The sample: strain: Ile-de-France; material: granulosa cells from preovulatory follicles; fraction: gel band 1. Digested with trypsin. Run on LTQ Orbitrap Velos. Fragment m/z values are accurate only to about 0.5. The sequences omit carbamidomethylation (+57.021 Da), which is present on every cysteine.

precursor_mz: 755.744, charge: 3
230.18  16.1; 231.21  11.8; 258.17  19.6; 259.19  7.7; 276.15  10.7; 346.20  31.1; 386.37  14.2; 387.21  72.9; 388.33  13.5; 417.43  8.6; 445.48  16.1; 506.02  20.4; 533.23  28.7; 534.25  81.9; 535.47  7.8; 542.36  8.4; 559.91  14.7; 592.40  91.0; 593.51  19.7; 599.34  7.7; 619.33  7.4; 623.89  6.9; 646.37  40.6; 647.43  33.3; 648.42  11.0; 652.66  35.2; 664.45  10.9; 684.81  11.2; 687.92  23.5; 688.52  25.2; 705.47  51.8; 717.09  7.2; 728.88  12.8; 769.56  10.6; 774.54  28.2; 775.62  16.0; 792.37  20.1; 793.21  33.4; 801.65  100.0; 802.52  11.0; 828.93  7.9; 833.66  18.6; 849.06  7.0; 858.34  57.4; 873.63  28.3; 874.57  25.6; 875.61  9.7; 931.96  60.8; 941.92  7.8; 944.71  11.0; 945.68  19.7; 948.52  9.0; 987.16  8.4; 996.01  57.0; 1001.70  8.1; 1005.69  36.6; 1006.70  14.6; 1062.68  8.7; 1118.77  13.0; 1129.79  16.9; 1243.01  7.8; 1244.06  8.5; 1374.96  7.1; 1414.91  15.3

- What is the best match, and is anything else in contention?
  QFQFIQVAGQLGDKIFVGNR - secure

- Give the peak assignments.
  346.20: y3, 592.40: y5, 705.47: y6, 833.66: y7, 417.43: y7^2, 948.52: y8, 1005.69: y9, 1118.77: y10, 559.91: y10^2, 623.89: y11^2, 652.66: y12^2, 1374.96: y13, 687.92: y13^2, 801.65: y15^2, 858.34: y16^2, 931.96: y17^2, 996.01: y18^2, 276.15: b2, 664.45: b5, 792.37: b6, 717.09: b13^2, 849.06: y16-H2O^2, 258.17: b2-H2O, 387.21: b3-NH3, 533.23: b4-H2O, 534.25: b4-NH3, 646.37: b5-H2O, 774.54: b6-H2O, 388.33: b3-NH3+i, 593.51: y5+i, 775.62: b6-H2O+i, 1006.70: y9+i

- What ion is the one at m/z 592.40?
  The peak at m/z 592.40 belongs to y5, i.e. the last 5 residues (FVGNR), charge 1+.

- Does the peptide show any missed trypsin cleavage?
  Yes, 1; the enzyme did not cut after K14.

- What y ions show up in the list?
  y3, y5, y6, y7, y8, y9, y10, y11, y12, y13, y15, y16, y17 and y18.